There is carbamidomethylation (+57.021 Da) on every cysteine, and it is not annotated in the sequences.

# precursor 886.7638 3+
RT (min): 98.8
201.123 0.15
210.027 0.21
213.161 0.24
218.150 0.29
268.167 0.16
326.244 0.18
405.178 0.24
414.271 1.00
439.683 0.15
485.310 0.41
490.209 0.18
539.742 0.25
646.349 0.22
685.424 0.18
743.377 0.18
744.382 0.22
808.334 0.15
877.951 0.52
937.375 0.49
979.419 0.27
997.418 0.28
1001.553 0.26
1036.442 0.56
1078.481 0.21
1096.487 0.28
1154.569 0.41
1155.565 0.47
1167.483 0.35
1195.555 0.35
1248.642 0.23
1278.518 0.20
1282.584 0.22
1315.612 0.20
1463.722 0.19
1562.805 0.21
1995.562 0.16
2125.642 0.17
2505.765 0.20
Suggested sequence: HQELDGSETVVSGASCTTNSLAPVAK (confidence 90%)
Modified residues: only the fixed ones
Formula: C109H180N32O43S
Calculated monoisotopic mass: 2657.2603 Da
Mass error: +3.5 ppm
Order not shown by the fragments: H1-T9, G13-A14, S15-C16, T17-N19, S20-L21, P23-V24, A25-K26
Annotated peaks: 414.271 is y4; 485.310 is y5; 1195.555 is b11; 218.150 is y2; 1096.487 is b10; 997.418 is b9; 979.419 is b9-H2O; 1001.553 is y10; 539.742 is b10-H2O^2; 1248.642 is y12; 1282.584 is b12; 1562.805 is y16; 1078.481 is b10-H2O; 1463.722 is y15; 490.209 is b9-H2O^2; 685.424 is y7; 268.167 is APV internal; 201.123 is y2-NH3; 439.683 is b8-H2O^2

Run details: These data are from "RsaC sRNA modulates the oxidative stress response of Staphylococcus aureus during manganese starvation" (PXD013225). The sample analysed here came from Staphylococcus aureus. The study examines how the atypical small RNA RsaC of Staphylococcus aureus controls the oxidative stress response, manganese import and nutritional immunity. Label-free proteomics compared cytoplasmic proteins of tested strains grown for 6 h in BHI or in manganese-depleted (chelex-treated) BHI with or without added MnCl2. The sample: material: cytoplasmic proteins; method: label-free nanoLC-MS/MS. Enzyme: trypsin.